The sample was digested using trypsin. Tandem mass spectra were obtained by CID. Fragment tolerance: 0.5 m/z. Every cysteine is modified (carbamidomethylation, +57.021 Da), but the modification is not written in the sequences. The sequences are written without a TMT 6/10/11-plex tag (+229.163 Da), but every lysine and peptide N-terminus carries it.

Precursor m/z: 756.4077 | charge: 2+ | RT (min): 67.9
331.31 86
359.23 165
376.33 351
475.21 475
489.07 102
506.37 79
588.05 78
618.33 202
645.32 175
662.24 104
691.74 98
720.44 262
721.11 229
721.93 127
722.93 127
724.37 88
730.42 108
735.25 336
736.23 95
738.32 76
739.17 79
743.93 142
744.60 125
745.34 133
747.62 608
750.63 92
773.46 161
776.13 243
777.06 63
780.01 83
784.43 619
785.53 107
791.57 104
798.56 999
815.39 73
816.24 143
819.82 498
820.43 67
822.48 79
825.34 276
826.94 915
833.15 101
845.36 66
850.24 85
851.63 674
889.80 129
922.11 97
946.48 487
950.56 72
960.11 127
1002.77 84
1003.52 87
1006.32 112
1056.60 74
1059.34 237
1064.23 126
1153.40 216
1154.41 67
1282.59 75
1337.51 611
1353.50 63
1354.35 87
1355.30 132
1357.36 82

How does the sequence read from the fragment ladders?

Since the precursor at m/z 756.4077 has charge 2+, its neutral mass is 1510.801 Da.

y-ion ladder, read starting at the C-terminus, from H2O plus a proton (19.018):
y? 850.24: +831.22 = a gap (residues unknown)
y? 1006.32: +156.08 = possibly R, or G + V (order not shown)
y? 1153.40: +147.08 = F
Remainder from the last y ion to MH+: 358.41 = E with the terminal +229.16

b ladder, starting at 1.007 for a proton, read from the N-terminus:
b1 359.23: +358.22 = E with the terminal +229.16
b? 662.24: +303.01 = possibly F + R, or M(+15.99) + R (order not shown)
b? 776.13: +113.89 = N
b? 833.15: +57.02 = G
b? 946.48: +113.33 = L/I
b? 1059.34: +112.86 = L/I
b? 1337.51: +278.17 = possibly D + Y, or F + M, or M + M(+15.99) (order not shown)
From the last b ion to the whole peptide (MH+ - H2O): 156.29 = R

Together the steps give EF[156.08 Da]NGLL[278.17 Da]R, with each open stretch written as its mass. L stands for leucine or isoleucine, which have the same mass.

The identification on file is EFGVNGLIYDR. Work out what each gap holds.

156.08 = GV (calculated 156.090)
278.17 = YD (calculated 278.090)
Its calculated mass is 1510.798 Da, and the precursor gives 1510.801.

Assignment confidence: very high
Fragment annotation:
mz,ion
359.23,b1+
475.21,y8++
662.24,b4+
747.62,precursor-H2O++
776.13,b5+
777.06,b5+ M+1
815.39,b6-H2O+
816.24,b6-NH3+
833.15,b6+
850.24,y7+
946.48,b7+
1006.32,y9+
1059.34,b8+
1153.40,y10+
1154.41,y10+ M+1
1337.51,b10+